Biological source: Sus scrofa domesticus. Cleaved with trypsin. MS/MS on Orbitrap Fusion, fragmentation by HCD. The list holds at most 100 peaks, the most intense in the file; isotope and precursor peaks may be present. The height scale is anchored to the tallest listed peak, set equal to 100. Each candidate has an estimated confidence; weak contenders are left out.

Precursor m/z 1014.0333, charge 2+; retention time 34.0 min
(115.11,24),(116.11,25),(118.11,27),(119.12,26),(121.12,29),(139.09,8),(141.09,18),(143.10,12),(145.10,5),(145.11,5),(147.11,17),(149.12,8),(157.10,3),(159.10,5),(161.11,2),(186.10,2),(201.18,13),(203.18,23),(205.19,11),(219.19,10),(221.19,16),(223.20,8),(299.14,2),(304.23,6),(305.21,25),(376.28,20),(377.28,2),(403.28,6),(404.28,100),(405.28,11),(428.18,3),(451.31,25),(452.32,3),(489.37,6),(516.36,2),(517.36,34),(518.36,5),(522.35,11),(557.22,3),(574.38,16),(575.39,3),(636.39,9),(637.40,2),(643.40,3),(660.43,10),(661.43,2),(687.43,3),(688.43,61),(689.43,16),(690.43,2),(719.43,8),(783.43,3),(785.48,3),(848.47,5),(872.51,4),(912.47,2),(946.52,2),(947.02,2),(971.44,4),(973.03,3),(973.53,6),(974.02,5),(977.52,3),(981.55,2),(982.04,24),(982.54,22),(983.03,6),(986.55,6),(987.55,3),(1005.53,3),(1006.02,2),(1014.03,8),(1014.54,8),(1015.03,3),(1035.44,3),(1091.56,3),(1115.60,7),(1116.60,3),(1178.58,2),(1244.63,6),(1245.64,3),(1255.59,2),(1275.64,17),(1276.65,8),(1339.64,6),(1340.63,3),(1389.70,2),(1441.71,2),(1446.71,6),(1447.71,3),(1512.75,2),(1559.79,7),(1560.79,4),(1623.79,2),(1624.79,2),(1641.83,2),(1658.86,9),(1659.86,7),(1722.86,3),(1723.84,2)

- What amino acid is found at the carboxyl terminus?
  K, lysine.

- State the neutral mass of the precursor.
  From (m/z − 1.00728) × 2 we get 2026.052 Da.

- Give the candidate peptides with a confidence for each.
  (itraq8)-VLGNPSNEEM(ox)NAK(itraq8)
P(correct): 0.99

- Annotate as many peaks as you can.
  115.11 -> tag reporter | 116.11 -> tag reporter | 118.11 -> tag reporter | 119.12 -> tag reporter | 121.12 -> tag reporter | 299.14 -> internal NPS | 376.28 -> a1 | 377.28 -> a1 M+1 | 404.28 -> b1 | 405.28 -> b1 M+1 | 451.31 -> y1 | 452.32 -> y1 M+1 | 489.37 -> a2 | 517.36 -> b2 | 518.36 -> b2 M+1 | 522.35 -> y2 | 574.38 -> b3 | 575.39 -> b3 M+1 | 636.39 -> y3 | 637.40 -> y3 M+1 | 660.43 -> a4 | 661.43 -> a4 M+1 | 688.43 -> b4 | 689.43 -> b4 M+1 | 690.43 -> b4 M+2 | 719.43 -> y4-CH4SO | 783.43 -> y4 | 785.48 -> b5 | 848.47 -> y5-CH4SO | 872.51 -> b6 | 912.47 -> y5 | 977.52 -> y6-CH4SO | 982.04 -> precursor-CH4SO++ | 982.54 -> precursor-CH4SO++ M+1 | 983.03 -> precursor-CH4SO++ M+2 | 986.55 -> b7 | 987.55 -> b7 M+1 | 1014.03 -> precursor++ | 1014.54 -> precursor++ M+1 | 1015.03 -> precursor++ M+2 | 1091.56 -> y7-CH4SO | 1115.60 -> b8 | 1116.60 -> b8 M+1 | 1178.58 -> y8-CH4SO | 1244.63 -> b9 | 1245.64 -> b9 M+1 | 1275.64 -> y9-CH4SO | 1276.65 -> y9-CH4SO M+1 | 1339.64 -> y9 | 1340.63 -> y9 M+1 | 1441.71 -> b11-CH4SO | 1512.75 -> b12-CH4SO | 1559.79 -> y12-CH4SO | 1560.79 -> y12-CH4SO M+1 | 1623.79 -> y12 | 1624.79 -> y12 M+1

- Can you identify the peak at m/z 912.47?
  Identity of m/z 912.47: y5 - the last 5 residues (EMNAK), charge 1+.

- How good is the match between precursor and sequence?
  The theoretical value, m/z 1014.0380, yields a relative error of -4.6 ppm.

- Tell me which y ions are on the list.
  y1, y2, y3, y4, y5, y9 and y12.

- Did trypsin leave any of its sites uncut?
  None present.